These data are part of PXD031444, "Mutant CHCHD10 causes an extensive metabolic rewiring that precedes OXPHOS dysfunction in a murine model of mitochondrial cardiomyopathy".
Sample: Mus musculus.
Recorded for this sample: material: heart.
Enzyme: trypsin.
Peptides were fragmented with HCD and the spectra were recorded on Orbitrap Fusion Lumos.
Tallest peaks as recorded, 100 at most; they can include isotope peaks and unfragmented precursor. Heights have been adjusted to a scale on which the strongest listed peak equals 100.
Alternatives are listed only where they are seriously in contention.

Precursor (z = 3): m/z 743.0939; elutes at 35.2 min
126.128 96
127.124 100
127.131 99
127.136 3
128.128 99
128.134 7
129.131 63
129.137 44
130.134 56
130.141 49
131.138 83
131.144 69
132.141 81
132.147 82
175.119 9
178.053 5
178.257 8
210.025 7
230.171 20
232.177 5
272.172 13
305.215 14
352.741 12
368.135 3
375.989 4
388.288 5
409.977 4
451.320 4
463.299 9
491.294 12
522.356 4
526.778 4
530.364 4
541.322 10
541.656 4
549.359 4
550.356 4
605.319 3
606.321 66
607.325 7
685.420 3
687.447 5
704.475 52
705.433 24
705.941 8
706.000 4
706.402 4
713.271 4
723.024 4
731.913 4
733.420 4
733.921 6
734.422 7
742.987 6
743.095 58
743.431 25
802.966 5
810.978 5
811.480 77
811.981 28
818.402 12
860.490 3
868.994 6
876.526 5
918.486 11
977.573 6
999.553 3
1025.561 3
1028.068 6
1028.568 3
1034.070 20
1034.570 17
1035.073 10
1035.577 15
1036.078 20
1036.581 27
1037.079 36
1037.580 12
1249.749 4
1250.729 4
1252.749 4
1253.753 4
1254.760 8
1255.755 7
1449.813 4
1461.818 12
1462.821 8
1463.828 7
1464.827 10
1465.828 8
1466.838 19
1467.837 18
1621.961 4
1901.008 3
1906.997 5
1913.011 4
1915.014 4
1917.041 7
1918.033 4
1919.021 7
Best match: (tmtpro)-WDPDK(tmtpro)TGDK(tmtpro)PR
Conf.: 99%
Monoisotopic mass: 2226.2579 Da
Precursor error: +0.9 ppm
Matched intensity: 76%
Bonds covered: 8 of 10
Source protein: Succinate dehydrogenase [ubiquinone] iron-sulfur subunit, mitochondrial (Sdhb, Q9CQA3)
Protein's organism: Mus musculus
Neutral mass: 2226.260 Da
Residues whose order the peaks leave open: P3-D4, G7-D8
Identified fragments: 175.119 [y1], 272.172 [y2], 704.475 [y3], 352.741 [y3 2+], 876.526 [y5], 977.573 [y6], 705.433 [y7 2+], 1621.961 [y9], 811.480 [y9 2+], 541.322 [y9 3+], 868.994 [y10 2+], 491.294 [b1], 606.321 [b2], 818.402 [b4], 687.447 [y3-NH3], 802.966 [y9-NH3 2+], 463.299 [a1], 743.095 [precursor 3+], 530.364 [int K(tmtpro)P], 706.402 [int DK(tmtpro)TG], 918.486 [int PDK(tmtpro)TGD], 305.215 [intact tag], 126.128 [tag reporter], 127.124 [tag reporter], 127.131 [tag reporter], 127.136 [tag reporter], 128.128 [tag reporter], 128.134 [tag reporter], 129.131 [tag reporter], 129.137 [tag reporter], 130.134 [tag reporter], 130.141 [tag reporter], 131.138 [tag reporter], 131.144 [tag reporter], 132.141 [tag reporter], 132.147 [tag reporter], 541.656 [y9 3+ isotope], 607.325 [b2 isotope], 705.941 [y7 2+ isotope], 743.431 [precursor 3+ isotope], 811.981 [y9 2+ isotope]